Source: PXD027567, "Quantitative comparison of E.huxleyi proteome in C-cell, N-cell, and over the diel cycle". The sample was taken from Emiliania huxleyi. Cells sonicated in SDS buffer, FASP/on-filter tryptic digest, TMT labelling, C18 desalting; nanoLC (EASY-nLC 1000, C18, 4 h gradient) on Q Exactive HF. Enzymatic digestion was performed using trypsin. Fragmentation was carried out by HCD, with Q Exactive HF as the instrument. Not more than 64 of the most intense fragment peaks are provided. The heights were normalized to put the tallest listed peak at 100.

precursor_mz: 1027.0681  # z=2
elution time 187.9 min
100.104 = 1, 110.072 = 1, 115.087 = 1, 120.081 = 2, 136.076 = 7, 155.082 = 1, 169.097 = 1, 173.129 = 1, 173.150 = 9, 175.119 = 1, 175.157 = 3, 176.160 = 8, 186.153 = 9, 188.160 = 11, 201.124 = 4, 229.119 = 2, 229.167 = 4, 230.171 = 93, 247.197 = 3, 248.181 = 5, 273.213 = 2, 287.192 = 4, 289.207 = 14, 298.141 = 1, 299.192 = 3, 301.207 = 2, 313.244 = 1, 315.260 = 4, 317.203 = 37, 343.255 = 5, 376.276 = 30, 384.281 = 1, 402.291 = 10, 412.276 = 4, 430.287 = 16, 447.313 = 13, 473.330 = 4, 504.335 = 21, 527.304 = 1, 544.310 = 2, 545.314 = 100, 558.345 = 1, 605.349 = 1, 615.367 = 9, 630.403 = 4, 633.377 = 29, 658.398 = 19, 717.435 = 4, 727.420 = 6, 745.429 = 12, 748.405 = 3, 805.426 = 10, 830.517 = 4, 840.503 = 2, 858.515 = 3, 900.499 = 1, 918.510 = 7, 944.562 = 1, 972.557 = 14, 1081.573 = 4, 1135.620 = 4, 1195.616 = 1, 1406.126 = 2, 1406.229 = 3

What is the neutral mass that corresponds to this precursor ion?
That works out to 2052.122 Da: (m/z − 1.00728) × 2.

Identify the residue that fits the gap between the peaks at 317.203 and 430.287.
Between the peaks lies a gap of 113.084, matching leucine or isoleucine (L/I), for which the residue mass is 113.084.

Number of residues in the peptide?
Its length is 15 residues.

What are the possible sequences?
[TMT6plex]-SLDLSLNYIGDEGAK[TMT6plex]
Confidence: very strong
Runners-up: -

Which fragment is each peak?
{"545.314": "b3", "230.171": "intact tag", "317.203": "b1", "376.276": "y1", "633.377": "y4", "504.335": "y3", "658.398": "b4", "430.287": "b2", "972.557": "b7", "289.207": "a1", "447.313": "y2", "745.429": "b5", "402.291": "a2", "805.426": "y6", "615.367": "y4-H2O", "918.510": "y7", "136.076": "immonium Y", "727.420": "b5-H2O", "412.276": "b2-H2O", "1135.620": "b8", "1081.573": "y8", "201.124": "internal LS", "717.435": "a5", "830.517": "a6", "630.403": "a4", "858.515": "b6", "748.405": "y5", "840.503": "b6-H2O", "229.119": "internal LD", "944.562": "a7", "173.129": "internal LS-CO", "527.304": "b3-H2O", "900.499": "y7-H2O", "1195.616": "y9"}

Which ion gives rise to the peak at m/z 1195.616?
Assignment for m/z 1195.616: y9, i.e. the last 9 residues (NYIGDEGAK), charge 1+.

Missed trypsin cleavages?
Count: 0.